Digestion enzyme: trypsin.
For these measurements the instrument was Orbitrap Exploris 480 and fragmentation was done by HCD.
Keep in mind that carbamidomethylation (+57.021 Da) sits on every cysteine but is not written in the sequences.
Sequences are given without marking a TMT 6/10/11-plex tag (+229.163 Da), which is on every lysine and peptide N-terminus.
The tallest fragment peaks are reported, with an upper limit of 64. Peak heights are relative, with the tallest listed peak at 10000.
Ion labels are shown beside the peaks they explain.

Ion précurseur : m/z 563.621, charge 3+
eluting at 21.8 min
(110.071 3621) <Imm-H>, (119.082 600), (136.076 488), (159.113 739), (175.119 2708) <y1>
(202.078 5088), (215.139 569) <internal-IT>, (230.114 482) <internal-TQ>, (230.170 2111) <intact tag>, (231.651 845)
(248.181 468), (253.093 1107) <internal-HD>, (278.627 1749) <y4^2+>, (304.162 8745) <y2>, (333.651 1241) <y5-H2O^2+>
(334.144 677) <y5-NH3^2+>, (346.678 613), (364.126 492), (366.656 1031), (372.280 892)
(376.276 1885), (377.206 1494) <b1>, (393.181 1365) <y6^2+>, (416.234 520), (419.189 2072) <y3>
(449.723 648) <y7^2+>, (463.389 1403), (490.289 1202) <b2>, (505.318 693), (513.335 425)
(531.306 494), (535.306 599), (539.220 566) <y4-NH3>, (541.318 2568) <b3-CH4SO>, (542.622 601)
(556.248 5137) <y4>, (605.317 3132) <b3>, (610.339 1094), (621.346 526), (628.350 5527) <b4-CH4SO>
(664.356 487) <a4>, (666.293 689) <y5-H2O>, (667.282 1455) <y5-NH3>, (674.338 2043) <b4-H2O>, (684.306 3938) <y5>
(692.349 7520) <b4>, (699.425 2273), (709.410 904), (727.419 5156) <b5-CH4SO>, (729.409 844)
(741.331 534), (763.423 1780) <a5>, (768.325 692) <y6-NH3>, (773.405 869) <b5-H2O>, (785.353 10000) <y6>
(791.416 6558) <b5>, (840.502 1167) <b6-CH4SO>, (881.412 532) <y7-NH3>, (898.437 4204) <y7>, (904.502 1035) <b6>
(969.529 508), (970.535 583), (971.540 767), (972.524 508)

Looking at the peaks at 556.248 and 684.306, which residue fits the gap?
The interval measures 128.058 and matches glutamine (Q), residue mass 128.059.

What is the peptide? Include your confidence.
M(+15.99)IDSVITQHDER
How sure: 99%

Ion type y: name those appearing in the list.
y1, y2, y3, y4, y5, y6 and y7.

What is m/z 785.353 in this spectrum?
The peak at m/z 785.353 comes from y6, that is, the last 6 residues (TQHDER), charge 1+.

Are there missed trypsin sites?
Zero missed sites.